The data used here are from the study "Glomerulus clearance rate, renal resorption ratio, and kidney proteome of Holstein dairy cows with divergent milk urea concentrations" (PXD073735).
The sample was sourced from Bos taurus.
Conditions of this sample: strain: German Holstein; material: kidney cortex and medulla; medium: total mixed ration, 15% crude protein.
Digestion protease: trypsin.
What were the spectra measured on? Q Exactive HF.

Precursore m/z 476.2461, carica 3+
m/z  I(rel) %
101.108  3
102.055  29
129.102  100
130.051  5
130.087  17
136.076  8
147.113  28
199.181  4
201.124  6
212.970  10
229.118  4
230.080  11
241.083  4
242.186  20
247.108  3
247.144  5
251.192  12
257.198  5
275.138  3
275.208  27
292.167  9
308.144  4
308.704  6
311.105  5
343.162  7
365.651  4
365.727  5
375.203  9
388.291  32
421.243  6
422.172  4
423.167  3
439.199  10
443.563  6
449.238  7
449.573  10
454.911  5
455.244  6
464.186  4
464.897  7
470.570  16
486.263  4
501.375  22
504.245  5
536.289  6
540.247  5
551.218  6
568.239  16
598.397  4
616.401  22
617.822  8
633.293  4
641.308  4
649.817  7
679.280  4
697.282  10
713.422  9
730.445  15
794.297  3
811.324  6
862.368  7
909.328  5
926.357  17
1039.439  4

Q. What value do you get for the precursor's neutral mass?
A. 1425.716 Da, calculated as (m/z − 1.00728) × 3.

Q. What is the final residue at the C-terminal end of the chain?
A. Lysine, K.

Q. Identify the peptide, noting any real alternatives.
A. KYM[Oxidation]EENDLLKK, probability 0.99

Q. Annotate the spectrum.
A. 101.108 = a1; 102.055 = imm E; 129.102 = y1-18; 130.087 = y1-17; 136.076 = imm Y; 147.113 = y1; 201.124 = internal DL-28; 229.118 = internal DL; 242.186 = internal LK; 251.192 = y4(2+); 257.198 = y2-18; 275.138 = b2-17; 275.208 = y2; 292.167 = b2; 308.704 = y5(2+); 311.105 = internal YM[Oxidation]; 343.162 = internal NDL; 365.727 = y6(2+); 375.203 = b3-64; 388.291 = y3; 421.243 = y7-18(2+); 422.172 = b3-17; 439.199 = b3; 454.911 = p-64(3+); 455.244 = p-64(3+) M+1; 470.570 = p-17(3+); 486.263 = y8-17(2+); 501.375 = y4; 504.245 = b4-64; 540.247 = a4; 551.218 = b4-17; 568.239 = b4; 598.397 = y5-18; 616.401 = y5; 617.822 = y10-64(2+); 641.308 = y10-17(2+); 649.817 = y10(2+); 679.280 = b5-18; 697.282 = b5; 713.422 = y6-17; 730.445 = y6; 794.297 = b6-17; 811.324 = b6; 909.328 = b7-17; 926.357 = b7; 1039.439 = b8

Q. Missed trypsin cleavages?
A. Yes; the enzyme missed 2, after K1 and K10.

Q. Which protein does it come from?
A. B-cell receptor-associated protein (BCAP31, Q5E9F1), residues 149 to 159.